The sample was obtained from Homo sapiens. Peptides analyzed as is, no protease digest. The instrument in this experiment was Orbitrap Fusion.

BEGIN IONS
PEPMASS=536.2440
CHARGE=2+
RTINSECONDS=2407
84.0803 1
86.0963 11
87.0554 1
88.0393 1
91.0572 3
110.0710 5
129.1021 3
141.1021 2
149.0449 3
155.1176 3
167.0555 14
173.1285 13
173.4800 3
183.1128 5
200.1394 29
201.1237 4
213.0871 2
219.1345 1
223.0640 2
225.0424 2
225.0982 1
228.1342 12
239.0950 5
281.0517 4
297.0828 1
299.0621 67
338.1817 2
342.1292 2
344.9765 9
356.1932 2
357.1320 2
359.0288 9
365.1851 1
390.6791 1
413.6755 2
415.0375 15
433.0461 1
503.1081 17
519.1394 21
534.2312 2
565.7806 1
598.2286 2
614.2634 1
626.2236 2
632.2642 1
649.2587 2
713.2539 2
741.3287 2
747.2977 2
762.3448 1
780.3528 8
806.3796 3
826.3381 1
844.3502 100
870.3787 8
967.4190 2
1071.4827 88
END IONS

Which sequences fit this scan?
NLPDEM(ox)HSL
Estimated confidence: high, 99%
Close rivals: none

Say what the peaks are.
86.0963 immonium L/I; 87.0554 a1+; 88.0393 immonium D; 110.0710 immonium H; 200.1394 a2+; 201.1237 y2-H2O+; 219.1345 y2+; 228.1342 b2+; 338.1817 y3-H2O+; 342.1292 internal-PDE; 356.1932 y3+; 413.6755 y7-H2O++; 614.2634 y5-H2O+; 626.2236 internal-PDEM(ox)H; 713.2539 internal-PDEM(ox)HS; 747.2977 y6+; 780.3528 y7-CH4SO+; 826.3381 y7-H2O+; 844.3502 y7+; 1071.4827 precursor+

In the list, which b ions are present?
b2.

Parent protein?
TATA box-binding protein-associated factor RNA polymerase I subunit B (TAF1B, Q53T94), residues 316 to 324.

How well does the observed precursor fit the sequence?
By calculation the m/z is 536.2424, which means an error of +3.0 ppm.

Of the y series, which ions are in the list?
y2, y3, y6 and y7.